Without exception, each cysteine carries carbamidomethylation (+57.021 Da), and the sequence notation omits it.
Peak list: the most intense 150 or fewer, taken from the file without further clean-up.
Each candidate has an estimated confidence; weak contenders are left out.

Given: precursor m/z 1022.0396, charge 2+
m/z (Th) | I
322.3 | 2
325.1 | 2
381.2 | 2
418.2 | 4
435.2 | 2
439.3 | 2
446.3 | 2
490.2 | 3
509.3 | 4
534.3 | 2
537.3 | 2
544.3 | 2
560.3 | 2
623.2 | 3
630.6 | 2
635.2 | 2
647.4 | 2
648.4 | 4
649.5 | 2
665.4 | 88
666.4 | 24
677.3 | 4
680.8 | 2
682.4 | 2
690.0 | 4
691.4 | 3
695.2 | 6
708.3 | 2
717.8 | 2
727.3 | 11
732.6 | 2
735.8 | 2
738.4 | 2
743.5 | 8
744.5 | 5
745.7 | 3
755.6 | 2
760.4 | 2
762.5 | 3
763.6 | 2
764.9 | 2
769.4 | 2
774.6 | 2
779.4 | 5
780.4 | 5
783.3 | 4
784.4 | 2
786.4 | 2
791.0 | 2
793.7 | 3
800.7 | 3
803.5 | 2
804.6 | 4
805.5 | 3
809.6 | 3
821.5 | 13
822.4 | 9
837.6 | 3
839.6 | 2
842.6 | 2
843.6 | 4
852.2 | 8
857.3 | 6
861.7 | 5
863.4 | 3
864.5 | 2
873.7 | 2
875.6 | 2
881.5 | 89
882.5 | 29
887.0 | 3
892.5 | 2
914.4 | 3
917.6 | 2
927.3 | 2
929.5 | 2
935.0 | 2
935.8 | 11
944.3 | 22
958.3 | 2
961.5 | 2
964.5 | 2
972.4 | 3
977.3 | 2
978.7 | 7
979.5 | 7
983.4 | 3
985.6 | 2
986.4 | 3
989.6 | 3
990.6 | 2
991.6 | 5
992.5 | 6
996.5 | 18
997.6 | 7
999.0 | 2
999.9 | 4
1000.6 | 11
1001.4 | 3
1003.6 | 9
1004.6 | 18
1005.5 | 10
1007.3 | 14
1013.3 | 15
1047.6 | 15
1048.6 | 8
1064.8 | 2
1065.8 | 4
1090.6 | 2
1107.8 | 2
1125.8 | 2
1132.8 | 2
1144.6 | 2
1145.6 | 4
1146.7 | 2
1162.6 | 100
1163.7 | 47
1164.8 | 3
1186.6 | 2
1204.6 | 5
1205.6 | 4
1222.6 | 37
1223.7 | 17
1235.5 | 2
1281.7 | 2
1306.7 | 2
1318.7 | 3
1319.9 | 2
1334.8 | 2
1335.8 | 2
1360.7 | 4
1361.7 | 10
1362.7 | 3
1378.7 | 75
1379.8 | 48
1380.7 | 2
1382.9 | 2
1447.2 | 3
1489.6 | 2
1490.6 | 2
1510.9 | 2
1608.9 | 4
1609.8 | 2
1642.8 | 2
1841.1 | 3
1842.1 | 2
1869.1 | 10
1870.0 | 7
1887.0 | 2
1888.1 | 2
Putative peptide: GVPSPVKRPEDTDMVIFR
Probability correct: 99%
Precursor mass error: +1.3 ppm
Matched intensity: 64%
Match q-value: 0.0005
Observed mass: 2042.065 Da
Stretches of unproven order: G1-V2, P3-K7, P9-E10, D13-M14
Identified fragments:
m/z 322.3: y2
m/z 418.2: y3-NH3
m/z 435.2: y3
m/z 509.3: a6
m/z 534.3: y4
m/z 665.4: y5 or b7
m/z 762.5: y6-H2O
m/z 780.4: y6
m/z 804.6: b8-NH3
m/z 821.5: b8
m/z 822.4: b8 13C
m/z 863.4: y7-H2O
m/z 881.5: y7
m/z 882.5: y7 13C
m/z 944.3: y16++
m/z 979.5: y8-NH3
m/z 996.5: y8
m/z 997.6: y8 13C
m/z 1013.3: prec-H2O++
m/z 1047.6: b10
m/z 1048.6: b10 13C
m/z 1144.6: b11-H2O
m/z 1145.6: b11-NH3
m/z 1146.7: b11-NH3 13C
m/z 1162.6: b11
m/z 1163.7: b11 13C
m/z 1204.6: y10-H2O
m/z 1222.6: y10
m/z 1223.7: y10 13C
m/z 1361.7: b13-NH3 or y11-NH3
m/z 1378.7: y11
m/z 1379.8: y11 13C
m/z 1608.9: b15
m/z 1609.8: b15 13C
m/z 1869.1: b17

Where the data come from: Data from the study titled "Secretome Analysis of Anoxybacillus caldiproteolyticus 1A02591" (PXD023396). The sample is from Thermaerobacillus caldiproteolyticus. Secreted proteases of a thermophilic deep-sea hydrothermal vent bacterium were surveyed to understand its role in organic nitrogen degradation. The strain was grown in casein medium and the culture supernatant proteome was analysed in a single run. Experimental condition: strain: 1A02591; material: culture supernatant (secretome); medium: casein medium (0.3% casein, 0.2% yeast extract, artificial seawater, pH 7.5); time: 12 h growth at 55°C; extract: TCA/acetone precipitated proteins, trypsin digest; genome: JAEILW000000000. Digestion protease: trypsin. The instrument was LTQ Orbitrap Elite, and the fragmentation method was CID. Fragment tolerance: 0.5 m/z.